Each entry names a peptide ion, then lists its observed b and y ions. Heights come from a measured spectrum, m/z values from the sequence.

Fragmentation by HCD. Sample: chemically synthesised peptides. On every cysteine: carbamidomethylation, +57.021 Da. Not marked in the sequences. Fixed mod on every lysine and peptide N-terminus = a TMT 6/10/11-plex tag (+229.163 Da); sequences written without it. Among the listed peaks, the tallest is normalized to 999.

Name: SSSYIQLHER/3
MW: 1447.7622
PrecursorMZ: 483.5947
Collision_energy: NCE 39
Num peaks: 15
175.119 350 y1+
221.114 150 y3++
277.656 40 y4++
304.162 180 y2+
317.202 60 b1+
404.234 160 b2+
441.220 400 y3+
491.266 999 b3+
554.305 450 y4+
654.330 929 b4+
682.363 430 y5+
767.414 170 b5+
795.447 80 y6+
895.472 70 b6+
958.510 10 y7+

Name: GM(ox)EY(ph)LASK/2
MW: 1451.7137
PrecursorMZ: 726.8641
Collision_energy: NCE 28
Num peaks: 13
287.192 519 b1+
376.276 999 y1+
434.227 509 b2+
463.308 799 y2+
534.345 490 y3+
563.270 500 b3+
647.429 340 y4+
806.299 110 b4+
890.459 410 y5+
919.383 160 b5+
990.421 330 b6+
1019.501 230 y6+
1077.453 180 b7+

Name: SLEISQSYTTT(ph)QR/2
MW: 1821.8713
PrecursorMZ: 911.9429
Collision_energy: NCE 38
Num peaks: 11
175.119 420 y1+
303.178 470 y2+
317.202 440 b1+
430.286 260 b2+
559.329 999 b3+
672.413 410 b4+
759.445 220 b5+
887.504 200 b6+
974.536 210 b7+
1137.599 80 b8+
1238.647 60 b9+

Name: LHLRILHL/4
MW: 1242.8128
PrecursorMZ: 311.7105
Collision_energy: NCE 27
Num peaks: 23
132.102 240 y1+
240.660 90 b2++
248.168 40 y4++
250.504 60 b4+++
269.161 80 y2+
288.199 60 b5+++
297.202 10 b3++
301.196 40 y7+++
325.894 30 b6+++
326.219 80 y5++
343.254 390 b1+
371.580 60 b7+++
375.253 859 b4++
382.245 20 y3+
382.761 200 y6++
431.795 559 b5++
451.290 80 y7++
480.313 120 b2+
488.337 999 b6++
593.397 20 b3+
651.430 20 y5+
764.514 20 y6+
862.582 10 b5+

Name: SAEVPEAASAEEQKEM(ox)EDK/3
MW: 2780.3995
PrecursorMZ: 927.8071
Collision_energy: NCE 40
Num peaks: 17
317.202 150 b1+
376.276 340 y1+
388.239 170 b2+
491.303 70 y2+
517.282 999 b3+
616.350 440 b4+
620.345 50 y3+
713.403 20 b5+
842.446 80 b6+
913.483 40 b7+
943.499 20 b14++
984.520 30 b8+
1008.020 10 b15++
1071.552 30 b9+
1142.589 10 b10+
1271.632 40 b11+
1400.674 20 b12+

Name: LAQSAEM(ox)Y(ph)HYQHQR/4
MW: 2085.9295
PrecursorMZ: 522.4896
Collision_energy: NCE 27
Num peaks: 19
175.119 60 y1+
303.178 80 y2+
343.254 300 b1+
414.291 899 b2+
420.166 60 y8+++
434.712 50 y6++
440.236 120 y3+
463.180 160 y9+++
486.859 290 y10+++
515.870 150 y11+++
542.350 819 b3+
556.227 250 y7++
568.295 110 y4+
629.382 519 b4+
629.745 619 y8++
694.266 999 y9++
700.419 210 b5+
729.785 639 y10++
773.301 849 y11++

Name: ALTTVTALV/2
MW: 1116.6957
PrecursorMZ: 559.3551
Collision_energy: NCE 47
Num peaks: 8
118.086 60 y1+
231.170 140 y2+
301.207 340 b1+
414.291 420 b2+
515.339 599 b3+
616.387 999 b4+
715.455 250 b5+
816.503 160 b6+

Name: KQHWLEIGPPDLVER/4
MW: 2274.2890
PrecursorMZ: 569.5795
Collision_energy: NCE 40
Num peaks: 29
175.119 220 y1+
284.853 20 b3+++
294.218 10 b1++
304.162 40 y2+
346.880 150 b4+++
358.247 100 b2++
364.701 60 y6++
384.574 50 b5+++
403.230 60 y3+
413.227 110 y7++
426.776 999 b3++
427.589 80 b6+++
516.314 360 y4+
519.816 500 b4++
576.358 370 b5++
587.428 40 b1+
631.341 140 y5+
640.879 569 b6++
697.421 50 b7++
712.383 10 y12++
715.487 40 b2+
725.932 110 b8++
728.394 729 y6+
825.446 120 y7+
852.546 60 b3+
880.498 10 b11++
882.468 170 y8+
995.552 50 y9+
1124.595 50 y10+

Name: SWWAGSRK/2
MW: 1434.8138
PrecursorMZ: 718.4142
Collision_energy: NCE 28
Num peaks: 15
317.202 719 b1+
374.237 80 y5++
376.276 999 y1+
503.282 629 b2+
530.780 140 b7++
560.317 90 y7++
676.430 170 y4+
689.361 420 b3+
747.467 300 y5+
760.398 260 b4+
817.419 100 b5+
904.451 130 b6+
933.547 490 y6+
1060.553 350 b7+
1119.626 360 y7+

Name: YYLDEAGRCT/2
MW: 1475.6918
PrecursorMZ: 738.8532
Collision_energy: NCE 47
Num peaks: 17
120.066 50 y1+
280.096 370 y2+
347.153 20 y6++
393.234 999 b1+
436.197 30 y3+
493.219 90 y4+
556.297 579 b2+
564.256 160 y5+
669.381 180 b3+
693.298 180 y6+
784.408 659 b4+
808.325 30 y7+
913.450 160 b5+
921.409 20 y8+
984.488 30 b6+
1041.509 20 b7+
1084.473 20 y9+

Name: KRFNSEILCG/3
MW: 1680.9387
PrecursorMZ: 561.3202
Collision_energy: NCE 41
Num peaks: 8
236.070 150 y2+
372.268 10 b2++
502.824 20 b4++
546.340 60 b5++
610.861 999 b6++
667.403 140 b7++
723.945 20 b8++
1220.715 40 b6+

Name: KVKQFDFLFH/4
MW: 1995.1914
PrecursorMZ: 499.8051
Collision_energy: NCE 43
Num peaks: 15
156.077 999 y1+
294.218 40 b1++
303.145 90 y2+
343.752 20 b2++
348.590 40 b3+++
391.276 60 b4+++
440.299 30 b5+++
478.641 699 b6+++
522.381 20 b3++
527.664 40 b7+++
586.410 20 b4++
587.428 30 b1+
686.497 10 b2+
717.458 170 b6++
790.992 10 b7++

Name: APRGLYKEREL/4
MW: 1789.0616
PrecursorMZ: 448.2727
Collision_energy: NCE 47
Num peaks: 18
132.102 110 y1+
277.684 120 b3++
301.207 999 b1+
306.195 50 b4++
362.737 100 b5++
398.260 20 b2+
415.601 30 b7+++
417.246 110 y3+
444.269 70 b6++
452.277 40 y5++
458.615 70 b8+++
464.944 80 y9+++
497.294 50 y10+++
533.808 80 y6++
546.288 70 y4+
590.350 20 y7++
618.861 110 y8++
887.530 40 b6+

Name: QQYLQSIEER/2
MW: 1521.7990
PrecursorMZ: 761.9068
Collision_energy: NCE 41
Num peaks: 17
175.119 999 y1+
304.162 779 y2+
358.229 669 b1+
433.204 120 y3+
486.287 949 b2+
546.288 80 y4+
633.320 150 y5+
649.351 849 b3+
761.379 130 y6+
762.435 559 b4+
874.463 140 y7+
890.493 310 b5+
977.525 190 b6+
1037.526 160 y8+
1090.609 20 b7+
1165.585 120 y9+
1219.652 20 b8+